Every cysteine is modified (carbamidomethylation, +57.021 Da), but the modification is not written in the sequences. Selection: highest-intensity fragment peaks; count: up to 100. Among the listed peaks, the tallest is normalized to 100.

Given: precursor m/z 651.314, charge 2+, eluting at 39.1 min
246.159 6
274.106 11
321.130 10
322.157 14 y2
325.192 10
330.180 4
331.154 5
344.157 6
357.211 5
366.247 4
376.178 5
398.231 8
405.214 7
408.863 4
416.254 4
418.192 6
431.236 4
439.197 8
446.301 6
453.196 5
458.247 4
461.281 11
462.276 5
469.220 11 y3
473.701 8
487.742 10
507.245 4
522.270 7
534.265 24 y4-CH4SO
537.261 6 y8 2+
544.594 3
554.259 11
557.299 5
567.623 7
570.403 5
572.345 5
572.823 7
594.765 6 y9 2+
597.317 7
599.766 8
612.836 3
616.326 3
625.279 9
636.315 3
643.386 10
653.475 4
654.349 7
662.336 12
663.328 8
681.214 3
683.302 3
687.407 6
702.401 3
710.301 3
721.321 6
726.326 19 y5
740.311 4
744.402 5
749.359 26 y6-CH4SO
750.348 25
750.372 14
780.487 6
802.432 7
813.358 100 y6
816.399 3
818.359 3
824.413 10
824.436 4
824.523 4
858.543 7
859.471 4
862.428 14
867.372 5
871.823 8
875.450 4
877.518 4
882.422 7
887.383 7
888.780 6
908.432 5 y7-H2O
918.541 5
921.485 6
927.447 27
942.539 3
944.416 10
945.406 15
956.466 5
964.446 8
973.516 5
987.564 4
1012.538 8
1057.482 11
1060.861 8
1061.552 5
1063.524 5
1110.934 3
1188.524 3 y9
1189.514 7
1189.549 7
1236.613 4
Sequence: LDFLSQEFM[+15.9949]R 99%
Mods: oxidation on M9
Molecular formula: C58H88N14O18S
Explained intensity: 26%
Cleavages seen: 6 of 9
Source protein: YicC-family protein (CCNA_01752, A0A0H3C858)
Protein's organism: Caulobacter vibrioides
Neutral mass: 1300.613 Da
Residues the ladder does not order: F3-L4, Q6-E7, M9-R10

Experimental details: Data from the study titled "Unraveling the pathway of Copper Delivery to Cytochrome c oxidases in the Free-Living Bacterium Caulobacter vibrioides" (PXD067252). Derived from Caulobacter vibrioides NA1000. Proteins were subjected to digestion with trypsin. For these measurements the instrument was timsTOF Pro.